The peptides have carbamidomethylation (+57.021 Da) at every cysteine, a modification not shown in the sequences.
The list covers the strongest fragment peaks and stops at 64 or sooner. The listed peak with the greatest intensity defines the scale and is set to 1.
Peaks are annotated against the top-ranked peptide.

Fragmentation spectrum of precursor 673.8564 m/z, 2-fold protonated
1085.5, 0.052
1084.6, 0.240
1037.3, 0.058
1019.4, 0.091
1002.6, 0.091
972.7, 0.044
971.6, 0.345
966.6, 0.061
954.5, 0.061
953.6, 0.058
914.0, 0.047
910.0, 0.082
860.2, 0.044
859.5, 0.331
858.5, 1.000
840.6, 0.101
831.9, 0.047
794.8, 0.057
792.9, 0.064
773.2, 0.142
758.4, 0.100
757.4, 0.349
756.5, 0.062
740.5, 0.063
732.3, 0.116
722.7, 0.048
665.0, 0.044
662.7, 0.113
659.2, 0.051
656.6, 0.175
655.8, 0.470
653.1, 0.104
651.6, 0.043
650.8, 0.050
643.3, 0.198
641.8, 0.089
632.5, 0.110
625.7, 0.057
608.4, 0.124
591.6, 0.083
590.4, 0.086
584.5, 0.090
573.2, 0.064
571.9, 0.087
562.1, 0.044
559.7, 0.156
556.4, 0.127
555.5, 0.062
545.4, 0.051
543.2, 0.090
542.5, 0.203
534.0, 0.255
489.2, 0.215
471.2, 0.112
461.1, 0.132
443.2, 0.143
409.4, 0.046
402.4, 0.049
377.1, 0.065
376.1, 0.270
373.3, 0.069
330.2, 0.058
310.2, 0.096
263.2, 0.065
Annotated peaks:
310.2	y2
409.4	y3
556.4	y4
643.3	y5
757.4	y6
858.5	y7
971.6	y8
1084.6	y9
263.2	b2
376.1	b3
489.2	b4
590.4	b5
953.6	y8-H2O
954.5	y8-NH3
534.0	y9-H2O++
471.2	b4-H2O
1019.4	b9-H2O
665.0	p-H2O++
377.1	b3 isotope
758.4	y6 isotope
859.5	y7 isotope
972.7	y8 isotope
1085.5	y9 isotope
Proposed peptide: FDLLTNSFVYK (very strong, 99%)
Monoisotopic mass: 1345.6918 Da
Error: +4.8 ppm
Matched intensity: 52%
Protein: NUDIX hydrolase, conserved (Tb11.01.7290, Q381M2)
Species: Trypanosoma brucei
Observed mass: 1345.698 Da

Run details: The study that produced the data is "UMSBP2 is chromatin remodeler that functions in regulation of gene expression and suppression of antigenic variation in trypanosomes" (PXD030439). Organism: Trypanosoma brucei. Conditions of this sample: material: cell lysate; treatment: affinity pull-down with TbUMSBP2 bait; extract: high-salt eluate, SDS-PAGE gel band, tryptic digest. Protease for the digest: trypsin. MS/MS on LTQ Orbitrap, fragmentation by CID. Fragments were measured at unit resolution, so match them within 0.5 m/z.